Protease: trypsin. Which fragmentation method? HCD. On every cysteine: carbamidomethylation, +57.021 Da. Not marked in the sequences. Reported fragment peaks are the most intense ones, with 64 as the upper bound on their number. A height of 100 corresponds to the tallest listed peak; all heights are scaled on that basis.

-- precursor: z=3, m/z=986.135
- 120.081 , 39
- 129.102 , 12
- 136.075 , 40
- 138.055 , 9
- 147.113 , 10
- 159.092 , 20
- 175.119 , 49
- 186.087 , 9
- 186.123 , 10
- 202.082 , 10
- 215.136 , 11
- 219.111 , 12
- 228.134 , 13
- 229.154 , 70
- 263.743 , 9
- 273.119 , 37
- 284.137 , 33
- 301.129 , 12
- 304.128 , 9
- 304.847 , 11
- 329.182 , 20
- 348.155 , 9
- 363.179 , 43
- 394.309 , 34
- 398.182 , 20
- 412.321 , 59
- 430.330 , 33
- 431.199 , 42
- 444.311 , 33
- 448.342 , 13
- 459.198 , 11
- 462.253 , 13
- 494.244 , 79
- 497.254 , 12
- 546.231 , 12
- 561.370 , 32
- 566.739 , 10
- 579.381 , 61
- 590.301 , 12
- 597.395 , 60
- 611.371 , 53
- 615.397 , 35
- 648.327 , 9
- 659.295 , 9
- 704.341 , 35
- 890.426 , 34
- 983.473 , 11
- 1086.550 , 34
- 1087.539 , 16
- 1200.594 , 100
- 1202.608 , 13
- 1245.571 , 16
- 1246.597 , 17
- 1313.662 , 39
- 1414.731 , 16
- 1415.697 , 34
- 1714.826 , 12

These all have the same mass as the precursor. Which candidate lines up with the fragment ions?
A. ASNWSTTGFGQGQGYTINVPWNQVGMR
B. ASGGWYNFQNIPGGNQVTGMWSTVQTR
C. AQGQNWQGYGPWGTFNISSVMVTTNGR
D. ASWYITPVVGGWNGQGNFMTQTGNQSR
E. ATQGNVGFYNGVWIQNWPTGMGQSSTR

Choice A, ASNWSTTGFGQGQGYTINVPWNQVGMR. A count of matched b and y ions gives 14 for A, 3 for B, 1 for C, 1 for D and 1 for E.

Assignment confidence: high
Labelled peaks: 120.081 is imm(F); 136.075 is imm(Y); 159.092 is imm(W); 175.119 is y1; 186.087 is internal GQ; 202.082 is internal SN; 228.134 is internal IN; 273.119 is b3; 284.137 is internal PW; 301.129 is internal NW; 329.182 is internal TIN; 363.179 is y3; 398.182 is internal PWN; 459.198 is b4; 462.253 is y4; 494.244 is y8++; 546.231 is b5; 590.301 is y5; 704.341 is y6; 890.426 is y7; 1086.550 is y9; 1200.594 is y10; 1313.662 is y11; 1414.731 is y12